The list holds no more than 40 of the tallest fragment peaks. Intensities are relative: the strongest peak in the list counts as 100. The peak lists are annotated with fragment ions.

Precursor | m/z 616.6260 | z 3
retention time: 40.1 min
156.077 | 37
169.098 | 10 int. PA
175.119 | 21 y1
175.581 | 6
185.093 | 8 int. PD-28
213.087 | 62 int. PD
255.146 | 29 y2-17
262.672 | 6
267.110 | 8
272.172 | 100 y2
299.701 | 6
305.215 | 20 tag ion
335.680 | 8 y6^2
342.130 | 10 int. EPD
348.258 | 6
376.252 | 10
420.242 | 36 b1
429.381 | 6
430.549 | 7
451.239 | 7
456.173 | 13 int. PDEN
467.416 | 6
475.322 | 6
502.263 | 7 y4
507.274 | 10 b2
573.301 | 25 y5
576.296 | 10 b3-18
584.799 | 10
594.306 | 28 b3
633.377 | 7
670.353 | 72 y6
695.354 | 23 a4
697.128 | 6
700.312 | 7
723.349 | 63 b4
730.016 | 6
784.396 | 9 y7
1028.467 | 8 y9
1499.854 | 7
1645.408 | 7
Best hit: (+304.21)-DSSEPDENPATEPR (confidence 99%)
Elemental formula: C69[13C]7H119N19[15N]2O32
Precursor error: +3.0 ppm
Share of listed intensity explained: 78%
From protein: Hepatic and glial cell adhesion molecule (Hepacam, A0A8I6B3X3)
Residues: 319-332
Organism: Rattus norvegicus
Order not fixed by the main ion series: D6-E7, T11-E12

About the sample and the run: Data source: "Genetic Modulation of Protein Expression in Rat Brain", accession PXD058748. Species sampled: Rattus norvegicus. The digestion used trypsin. Run on Orbitrap Fusion, fragmented with HCD.